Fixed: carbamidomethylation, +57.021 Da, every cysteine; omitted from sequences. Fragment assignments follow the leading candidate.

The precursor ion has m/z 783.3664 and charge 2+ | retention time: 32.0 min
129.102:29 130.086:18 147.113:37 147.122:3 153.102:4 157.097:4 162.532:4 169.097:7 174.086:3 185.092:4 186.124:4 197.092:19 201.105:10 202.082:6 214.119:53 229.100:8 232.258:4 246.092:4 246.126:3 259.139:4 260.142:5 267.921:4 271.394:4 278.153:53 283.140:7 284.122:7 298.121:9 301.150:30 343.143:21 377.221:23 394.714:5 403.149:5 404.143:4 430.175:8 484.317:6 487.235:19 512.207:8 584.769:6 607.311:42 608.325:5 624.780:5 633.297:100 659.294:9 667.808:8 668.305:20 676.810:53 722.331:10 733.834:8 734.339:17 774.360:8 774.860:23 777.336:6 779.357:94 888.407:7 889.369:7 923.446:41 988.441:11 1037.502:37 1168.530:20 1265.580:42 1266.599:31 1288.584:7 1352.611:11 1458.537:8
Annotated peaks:
- y1-H2O, 129.102
- y1-NH3, 130.086
- y1, 147.113
- SP-CO internal, 157.097
- NS-CO internal, 174.086
- SP internal, 185.092
- a2, 186.124
- b2-NH3, 197.092
- NS internal, 202.082
- b2, 214.119
- y2-H2O, 260.142
- y2, 278.153
- b3-H2O, 283.140
- b3-NH3, 284.122
- b3, 301.150
- y3, 377.221
- PM[Oxidation]NK internal, 487.235
- y10²⁺, 584.769
- y5, 607.311
- y11-NH3²⁺, 624.780
- y11²⁺, 633.297
- y12-H2O²⁺, 667.808
- y12-NH3²⁺, 668.305
- y12²⁺, 676.810
- y6, 722.331
- y13²⁺, 733.834
- precursor-H2O²⁺, 774.360
- precursor-NH3²⁺, 774.860
- y7, 779.357
- y10, 1168.530
- y11, 1265.580
- b12, 1288.584
- y12, 1352.611
Best candidate: VNSPM[Oxidation]NKGDTEVMK
Conf.: 99%
Modifications: oxidation on M5; Molecular formula: C63H108N18O24S2; Order taken from the database: M5-K7, T10-E11

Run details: Species sampled: Homo sapiens. Fragment ions were generated by HCD.